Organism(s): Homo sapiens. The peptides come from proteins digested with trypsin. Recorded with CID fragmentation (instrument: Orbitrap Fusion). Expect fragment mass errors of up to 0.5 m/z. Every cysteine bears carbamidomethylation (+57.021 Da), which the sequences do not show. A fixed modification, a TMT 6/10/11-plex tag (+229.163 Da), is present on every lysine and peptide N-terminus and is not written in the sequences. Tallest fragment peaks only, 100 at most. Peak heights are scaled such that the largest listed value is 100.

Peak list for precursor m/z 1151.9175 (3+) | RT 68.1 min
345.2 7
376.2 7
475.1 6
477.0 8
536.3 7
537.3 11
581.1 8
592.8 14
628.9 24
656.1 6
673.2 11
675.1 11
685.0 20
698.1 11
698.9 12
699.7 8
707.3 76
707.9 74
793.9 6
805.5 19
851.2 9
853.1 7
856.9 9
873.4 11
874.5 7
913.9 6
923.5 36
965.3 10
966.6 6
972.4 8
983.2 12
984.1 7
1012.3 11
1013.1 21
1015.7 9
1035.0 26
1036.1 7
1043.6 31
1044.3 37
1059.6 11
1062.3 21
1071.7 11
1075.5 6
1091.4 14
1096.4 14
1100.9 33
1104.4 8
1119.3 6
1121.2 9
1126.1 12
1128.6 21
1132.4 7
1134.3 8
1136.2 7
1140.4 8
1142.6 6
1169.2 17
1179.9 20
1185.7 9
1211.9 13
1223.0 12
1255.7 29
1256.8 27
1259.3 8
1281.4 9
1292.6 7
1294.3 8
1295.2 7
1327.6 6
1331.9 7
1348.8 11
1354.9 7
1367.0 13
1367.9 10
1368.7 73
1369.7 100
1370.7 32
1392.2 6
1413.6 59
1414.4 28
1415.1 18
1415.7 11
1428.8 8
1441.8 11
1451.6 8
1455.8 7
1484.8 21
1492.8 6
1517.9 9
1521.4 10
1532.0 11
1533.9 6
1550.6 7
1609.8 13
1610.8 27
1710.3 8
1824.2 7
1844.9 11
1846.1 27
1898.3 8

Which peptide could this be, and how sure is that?
WIDTQVVLALPYDTPVPGYMNNTVNTM[+15.9949]R
How sure: 0.95
Could also be: none found

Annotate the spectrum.
m/z 537.3: y4
m/z 851.2: y7
m/z 965.3: y8
m/z 1096.4: y9
m/z 1413.6: y12
m/z 707.3: y12^2+
m/z 1609.8: y14
m/z 805.5: y14^2+
m/z 1043.6: y18^2+
m/z 873.4: b5
m/z 972.4: b6
m/z 1071.7: b7
m/z 1255.7: b9
m/z 1368.7: b10
m/z 685.0: b10^2+
m/z 1844.9: b14
m/z 1179.9: b19^2+
m/z 1610.8: b12-H2O
m/z 1012.3: b16-H2O^2+
m/z 874.5: b5 iso1
m/z 1256.8: b9 iso1
m/z 1414.4: y12 iso1

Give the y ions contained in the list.
y4, y7, y8, y9, y12, y14 and y18.

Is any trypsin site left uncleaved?
None were missed.

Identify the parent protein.
Glycogen phosphorylase, liver form (PYGL, P06737), residues 216 to 243.